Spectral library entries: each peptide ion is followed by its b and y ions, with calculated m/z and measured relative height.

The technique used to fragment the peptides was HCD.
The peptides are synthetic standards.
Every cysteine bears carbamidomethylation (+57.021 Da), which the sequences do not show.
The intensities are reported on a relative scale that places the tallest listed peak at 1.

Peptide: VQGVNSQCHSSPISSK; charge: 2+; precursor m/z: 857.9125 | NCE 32
x: 147.113; intensity: 0.100; ion: y1
x: 228.134; intensity: 0.840; ion: b2
x: 234.145; intensity: 0.370; ion: y2
x: 285.156; intensity: 0.840; ion: b3
x: 321.177; intensity: 1.000; ion: y3
x: 384.224; intensity: 0.120; ion: b4
x: 531.314; intensity: 0.640; ion: y5
x: 618.346; intensity: 0.360; ion: y6
x: 666.304; intensity: 0.330; ion: y12(2+)
x: 705.378; intensity: 0.380; ion: y7
x: 715.838; intensity: 0.140; ion: y13(2+)
x: 744.349; intensity: 0.790; ion: y14(2+)
x: 808.378; intensity: 0.280; ion: y15(2+)
x: 842.437; intensity: 0.400; ion: y8
x: 1002.467; intensity: 0.290; ion: y9
x: 1130.526; intensity: 0.140; ion: y10
x: 1184.511; intensity: 0.120; ion: b11
x: 1217.558; intensity: 0.550; ion: y11
x: 1331.601; intensity: 0.790; ion: y12
x: 1394.648; intensity: 0.320; ion: b13
x: 1487.691; intensity: 0.560; ion: y14

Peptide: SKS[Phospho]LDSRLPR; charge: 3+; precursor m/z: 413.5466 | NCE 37
x: 175.119; intensity: 0.120; ion: y1
x: 216.134; intensity: 0.080; ion: b2
x: 271.182; intensity: 0.020; ion: y4(2+)
x: 272.172; intensity: 0.120; ion: y2
x: 314.698; intensity: 1.000; ion: y5(2+)
x: 372.212; intensity: 0.050; ion: y6(2+)
x: 385.256; intensity: 0.110; ion: y3
x: 428.754; intensity: 0.110; ion: y7(2+)

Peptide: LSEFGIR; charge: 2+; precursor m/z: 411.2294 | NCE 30
x: 175.119; intensity: 0.080; ion: y1
x: 201.123; intensity: 0.130; ion: b2
x: 288.203; intensity: 0.020; ion: y2
x: 330.166; intensity: 0.020; ion: b3
x: 345.224; intensity: 0.160; ion: y3
x: 492.293; intensity: 0.380; ion: y4
x: 621.336; intensity: 0.500; ion: y5
x: 708.367; intensity: 1.000; ion: y6

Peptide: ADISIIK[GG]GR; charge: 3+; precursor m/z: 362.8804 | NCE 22
x: 175.119; intensity: 0.030; ion: y1
x: 187.071; intensity: 0.350; ion: b2
x: 232.140; intensity: 0.390; ion: y2
x: 237.643; intensity: 0.120; ion: y3(2+)
x: 294.185; intensity: 0.520; ion: y4(2+)
x: 300.155; intensity: 0.100; ion: b3
x: 350.727; intensity: 0.270; ion: y5(2+)
x: 387.187; intensity: 0.140; ion: b4
x: 394.243; intensity: 0.290; ion: y6(2+)
x: 450.785; intensity: 0.250; ion: y7(2+)
x: 474.278; intensity: 1.000; ion: y3
x: 500.271; intensity: 0.060; ion: b5
x: 508.298; intensity: 0.050; ion: y8(2+)
x: 587.362; intensity: 0.980; ion: y4
x: 700.446; intensity: 0.210; ion: y5
x: 787.478; intensity: 0.380; ion: y6

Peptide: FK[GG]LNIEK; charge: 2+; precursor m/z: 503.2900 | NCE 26
x: 147.113; intensity: 0.060; ion: y1
x: 276.155; intensity: 0.040; ion: y2
x: 389.239; intensity: 0.020; ion: y3
x: 390.214; intensity: 0.050; ion: b2
x: 429.756; intensity: 0.020; ion: y6(2+)
x: 503.298; intensity: 1.000; ion: b3
x: 616.366; intensity: 0.210; ion: y5
x: 730.425; intensity: 0.040; ion: b5
x: 858.504; intensity: 0.040; ion: y6
x: 859.467; intensity: 0.040; ion: b6

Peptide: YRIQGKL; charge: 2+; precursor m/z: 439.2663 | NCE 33
x: 132.102; intensity: 0.200; ion: y1
x: 260.197; intensity: 0.100; ion: y2
x: 281.161; intensity: 0.030; ion: b4(2+)
x: 309.672; intensity: 0.020; ion: b5(2+)
x: 317.218; intensity: 0.080; ion: y3
x: 320.172; intensity: 0.360; ion: b2
x: 373.719; intensity: 0.060; ion: b6(2+)
x: 433.256; intensity: 0.190; ion: b3
x: 445.277; intensity: 0.020; ion: y4
x: 558.361; intensity: 0.020; ion: y5
x: 561.314; intensity: 0.710; ion: b4
x: 618.336; intensity: 1.000; ion: b5
x: 746.431; intensity: 0.470; ion: b6

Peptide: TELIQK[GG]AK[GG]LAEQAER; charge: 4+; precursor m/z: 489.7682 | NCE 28
x: 175.119; intensity: 0.190; ion: y1
x: 188.103; intensity: 0.020; ion: y3(2+)
x: 231.098; intensity: 1.000; ion: b2
x: 252.132; intensity: 0.050; ion: y4(2+)
x: 304.162; intensity: 0.210; ion: y2
x: 344.182; intensity: 0.660; ion: b3
x: 375.199; intensity: 0.880; ion: y3
x: 408.714; intensity: 0.050; ion: y7(2+)
x: 414.235; intensity: 0.040; ion: b6(2+)
x: 457.266; intensity: 0.210; ion: b4
x: 457.916; intensity: 0.040; ion: y10(3+)
x: 500.602; intensity: 0.070; ion: y11(3+)
x: 503.257; intensity: 0.750; ion: y4
x: 529.783; intensity: 0.350; ion: y8(2+)
x: 538.297; intensity: 0.130; ion: y12(3+)
x: 565.302; intensity: 0.270; ion: y9(2+)
x: 570.822; intensity: 0.030; ion: b8(2+)
x: 575.992; intensity: 0.160; ion: y13(3+)
x: 585.324; intensity: 0.080; ion: b5
x: 627.364; intensity: 0.060; ion: b9(2+)
x: 632.300; intensity: 0.620; ion: y5
x: 662.883; intensity: 0.040; ion: b10(2+)
x: 686.371; intensity: 0.330; ion: y10(2+)
x: 703.337; intensity: 0.630; ion: y6
x: 727.404; intensity: 0.030; ion: b11(2+)
x: 750.400; intensity: 0.240; ion: y11(2+)
x: 806.942; intensity: 0.180; ion: y12(2+)
x: 816.421; intensity: 0.310; ion: y7
x: 827.462; intensity: 0.040; ion: b6

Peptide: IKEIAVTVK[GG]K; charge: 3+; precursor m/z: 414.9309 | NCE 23
x: 147.113; intensity: 0.040; ion: y1
x: 242.186; intensity: 0.050; ion: b2
x: 244.663; intensity: 0.050; ion: y3(2+)
x: 278.179; intensity: 0.040; ion: b5(2+)
x: 295.187; intensity: 0.280; ion: y4(2+)
x: 327.713; intensity: 0.090; ion: b6(2+)
x: 344.721; intensity: 0.100; ion: y5(2+)
x: 371.229; intensity: 0.080; ion: b3
x: 378.237; intensity: 0.080; ion: b7(2+)
x: 380.240; intensity: 0.010; ion: y6(2+)
x: 389.251; intensity: 0.390; ion: y2
x: 484.313; intensity: 0.040; ion: b4
x: 488.319; intensity: 0.450; ion: y3
x: 501.303; intensity: 0.010; ion: y8(2+)
x: 555.350; intensity: 0.620; ion: b5
x: 589.367; intensity: 1.000; ion: y4
x: 654.419; intensity: 0.220; ion: b6
x: 688.435; intensity: 0.120; ion: y5
x: 755.466; intensity: 0.060; ion: b7
x: 759.472; intensity: 0.030; ion: y6

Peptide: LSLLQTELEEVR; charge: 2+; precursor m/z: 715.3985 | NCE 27
x: 175.119; intensity: 0.070; ion: y1
x: 201.123; intensity: 0.150; ion: b2
x: 274.187; intensity: 0.100; ion: y2
x: 314.207; intensity: 0.320; ion: b3
x: 403.230; intensity: 0.100; ion: y3
x: 427.292; intensity: 0.160; ion: b4
x: 502.256; intensity: 0.070; ion: y8(2+)
x: 532.273; intensity: 0.150; ion: y4
x: 555.350; intensity: 0.070; ion: b5
x: 558.798; intensity: 0.080; ion: y9(2+)
x: 615.340; intensity: 0.070; ion: y10(2+)
x: 645.357; intensity: 0.220; ion: y5
x: 656.398; intensity: 0.030; ion: b6
x: 658.856; intensity: 0.030; ion: y11(2+)
x: 774.399; intensity: 0.290; ion: y6
x: 785.440; intensity: 0.030; ion: b7
x: 875.447; intensity: 0.930; ion: y7
x: 898.524; intensity: 0.010; ion: b8
x: 1003.505; intensity: 1.000; ion: y8
x: 1116.589; intensity: 0.430; ion: y9
x: 1229.674; intensity: 0.090; ion: y10
x: 1316.706; intensity: 0.060; ion: y11

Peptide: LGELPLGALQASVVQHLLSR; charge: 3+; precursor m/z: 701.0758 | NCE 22
x: 171.113; intensity: 0.020; ion: b2
x: 300.155; intensity: 0.140; ion: b3
x: 413.239; intensity: 0.160; ion: b4
x: 623.376; intensity: 0.020; ion: b6
x: 675.896; intensity: 0.020; ion: y12(2+)
x: 711.415; intensity: 0.020; ion: y13(2+)
x: 739.926; intensity: 0.070; ion: y14(2+)
x: 796.468; intensity: 0.030; ion: y15(2+)
x: 844.994; intensity: 1.000; ion: y16(2+)
x: 901.536; intensity: 0.080; ion: y17(2+)
x: 966.057; intensity: 0.040; ion: y18(2+)
x: 994.568; intensity: 0.070; ion: y19(2+)

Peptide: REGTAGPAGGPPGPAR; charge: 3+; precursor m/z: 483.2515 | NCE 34
x: 175.119; intensity: 0.080; ion: y1
x: 249.145; intensity: 0.110; ion: y5(2+)
x: 286.643; intensity: 0.040; ion: b6(2+)
x: 297.672; intensity: 0.350; ion: y6(2+)
x: 326.182; intensity: 0.030; ion: y7(2+)
x: 335.169; intensity: 0.090; ion: b7(2+)
x: 343.209; intensity: 0.030; ion: y3
x: 370.688; intensity: 0.090; ion: b8(2+)
x: 399.199; intensity: 0.050; ion: b9(2+)
x: 400.230; intensity: 0.090; ion: y4
x: 427.709; intensity: 0.020; ion: b10(2+)
x: 438.738; intensity: 0.040; ion: y10(2+)
x: 444.220; intensity: 0.040; ion: b4
x: 497.283; intensity: 0.750; ion: y5
x: 515.257; intensity: 0.070; ion: b5
x: 572.279; intensity: 1.000; ion: b6
x: 594.336; intensity: 0.360; ion: y6
x: 651.357; intensity: 0.140; ion: y7
x: 669.331; intensity: 0.020; ion: b7
x: 708.379; intensity: 0.420; ion: y8
x: 740.369; intensity: 0.080; ion: b8
x: 779.416; intensity: 0.170; ion: y9
x: 797.390; intensity: 0.070; ion: b9
x: 854.411; intensity: 0.330; ion: b10

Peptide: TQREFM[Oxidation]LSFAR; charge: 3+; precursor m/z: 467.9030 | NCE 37
x: 175.119; intensity: 0.410; ion: y1
x: 230.114; intensity: 0.060; ion: b2
x: 246.156; intensity: 0.150; ion: y2
x: 258.132; intensity: 0.010; ion: b4(2+)
x: 331.666; intensity: 0.050; ion: b5(2+)
x: 386.215; intensity: 0.120; ion: b3
x: 393.224; intensity: 0.420; ion: y3
x: 480.257; intensity: 1.000; ion: y4
x: 515.257; intensity: 0.240; ion: b4
x: 586.798; intensity: 0.060; ion: y9(2+)
x: 593.341; intensity: 0.580; ion: y5
x: 650.827; intensity: 0.010; ion: y10(2+)
x: 662.326; intensity: 0.430; ion: b5
x: 740.376; intensity: 0.030; ion: y6
x: 809.361; intensity: 0.120; ion: b6

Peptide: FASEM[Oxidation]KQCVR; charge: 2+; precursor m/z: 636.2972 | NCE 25
x: 175.119; intensity: 0.150; ion: y1
x: 219.113; intensity: 0.130; ion: b2
x: 274.187; intensity: 0.020; ion: y2
x: 306.145; intensity: 0.040; ion: b3
x: 419.207; intensity: 0.100; ion: y6(2+)
x: 434.218; intensity: 0.160; ion: y3
x: 435.187; intensity: 0.040; ion: b4
x: 483.728; intensity: 0.100; ion: y7(2+)
x: 527.244; intensity: 1.000; ion: y8(2+)
x: 562.277; intensity: 0.300; ion: y4
x: 562.763; intensity: 0.260; ion: y9(2+)
x: 582.223; intensity: 0.050; ion: b5
x: 690.372; intensity: 0.160; ion: y5
x: 710.318; intensity: 0.130; ion: b6
x: 837.407; intensity: 0.210; ion: y6
x: 838.376; intensity: 0.100; ion: b7
x: 966.450; intensity: 0.030; ion: y7
x: 1053.482; intensity: 0.200; ion: y8
x: 1097.475; intensity: 0.080; ion: b9